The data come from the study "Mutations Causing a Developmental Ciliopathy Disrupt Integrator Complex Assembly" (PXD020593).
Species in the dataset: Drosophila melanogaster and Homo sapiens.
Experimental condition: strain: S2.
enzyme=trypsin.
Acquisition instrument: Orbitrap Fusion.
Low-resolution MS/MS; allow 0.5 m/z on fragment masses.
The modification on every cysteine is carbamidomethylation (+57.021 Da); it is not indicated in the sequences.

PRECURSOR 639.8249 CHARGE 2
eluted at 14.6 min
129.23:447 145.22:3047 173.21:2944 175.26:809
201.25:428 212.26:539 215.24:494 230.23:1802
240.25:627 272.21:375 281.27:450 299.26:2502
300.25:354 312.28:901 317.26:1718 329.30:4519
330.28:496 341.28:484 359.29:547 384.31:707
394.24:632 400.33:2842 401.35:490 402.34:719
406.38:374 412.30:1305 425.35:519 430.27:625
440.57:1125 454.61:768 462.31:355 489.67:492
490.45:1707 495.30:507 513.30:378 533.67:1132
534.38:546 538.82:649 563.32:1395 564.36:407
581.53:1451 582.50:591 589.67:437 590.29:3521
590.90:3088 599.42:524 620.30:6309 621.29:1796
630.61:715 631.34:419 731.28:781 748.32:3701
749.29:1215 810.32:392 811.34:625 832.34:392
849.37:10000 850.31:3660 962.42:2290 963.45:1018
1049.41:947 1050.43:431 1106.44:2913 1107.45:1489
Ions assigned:
- 849.37: y8
- 620.30: y6
- 329.30: y3
- 748.32: y7
- 850.31: y8 13C
- 145.22: a2
- 173.21: b2
- 1106.44: y11
- 400.33: y4
- 299.26: b4-H2O
- 962.42: y9
- 230.23: b3
- 621.29: y6 13C
- 317.26: b4
- 1107.45: y11 13C
- 563.32: y5
- 412.30: b5-H2O
- 749.29: y7 13C
- 963.45: y9 13C
- 1049.41: y10
- 312.28: y3-NH3
- 175.26: y1
- 731.28: y7-NH3
- 402.34: a5
- 430.27: b5
- 212.26: b3-H2O
- 425.35: y8(2+)
- 215.24: y2-NH3
- 401.35: y4 13C
- 1050.43: y10 13C
- 564.36: y5 13C
- 832.34: y8-NH3
- 513.30: b6-H2O
Possible identities:
- TAGSITQGYAPGR (prob. 99%)
PTMs: none; Monoisotopic mass: 1277.6364 Da; Error: -0.9 ppm; Explained intensity: 72%; Protein: LD41464p (Dmel\CG17002, Q7JQT8); Protein positions: 364-376; Precursor neutral mass: 1277.635 Da